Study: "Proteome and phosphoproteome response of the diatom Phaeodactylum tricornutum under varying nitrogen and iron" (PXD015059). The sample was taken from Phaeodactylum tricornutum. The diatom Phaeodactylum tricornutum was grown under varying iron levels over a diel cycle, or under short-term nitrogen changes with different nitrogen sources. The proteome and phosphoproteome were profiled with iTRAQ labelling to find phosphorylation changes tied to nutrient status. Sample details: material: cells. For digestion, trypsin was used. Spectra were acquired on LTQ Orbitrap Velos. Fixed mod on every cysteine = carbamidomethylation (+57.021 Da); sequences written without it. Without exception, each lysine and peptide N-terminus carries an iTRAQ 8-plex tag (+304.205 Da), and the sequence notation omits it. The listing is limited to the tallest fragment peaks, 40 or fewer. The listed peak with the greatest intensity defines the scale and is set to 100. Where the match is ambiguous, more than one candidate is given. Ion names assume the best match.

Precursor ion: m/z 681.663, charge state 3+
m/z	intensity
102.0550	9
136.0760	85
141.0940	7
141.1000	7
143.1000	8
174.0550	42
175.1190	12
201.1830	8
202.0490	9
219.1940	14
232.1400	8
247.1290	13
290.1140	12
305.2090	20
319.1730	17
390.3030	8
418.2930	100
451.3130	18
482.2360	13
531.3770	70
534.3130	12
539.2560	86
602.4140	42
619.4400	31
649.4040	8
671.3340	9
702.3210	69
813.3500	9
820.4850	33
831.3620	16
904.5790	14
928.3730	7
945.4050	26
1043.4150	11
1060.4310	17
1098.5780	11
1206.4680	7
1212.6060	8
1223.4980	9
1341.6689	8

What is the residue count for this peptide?
Residues: 14.

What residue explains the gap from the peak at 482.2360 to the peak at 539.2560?
The spacing comes out at 57.0200. That corresponds to glycine (G), residue mass 57.0215.

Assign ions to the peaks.
102.0550 [imm(E)] | 136.0760 [imm(Y)] | 175.1190 [y1] | 232.1400 [y2] | 290.1140 [internal AW[+31.9898]] | 319.1730 [y3] | 390.3030 [a1] | 418.2930 [b1] | 482.2360 [y4] | 531.3770 [b2] | 539.2560 [y5] | 602.4140 [b3] | 702.3210 [y6] | 813.3500 [y13^2] | 820.4850 [b4] | 831.3620 [y7] | 928.3730 [y8-17] | 945.4050 [y8] | 1043.4150 [y9-17] | 1060.4310 [y9] | 1098.5780 [b6] | 1206.4680 [y10-17] | 1212.6060 [b7] | 1223.4980 [y10] | 1341.6689 [b8]

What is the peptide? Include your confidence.
LIAW[+31.9898]YDNEYGYSGR
Confidence in the match: 90%

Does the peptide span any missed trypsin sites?
Missed cleavages: none.

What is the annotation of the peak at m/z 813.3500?
That's y13^2 at m/z 813.3500, in other words the last 13 residues (IAWYDNEYGYSGR), charge 2+.

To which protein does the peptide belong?
Glyceraldehyde-3-phosphate dehydrogenase (GapC1, Q9M7R4), residues 349 to 362.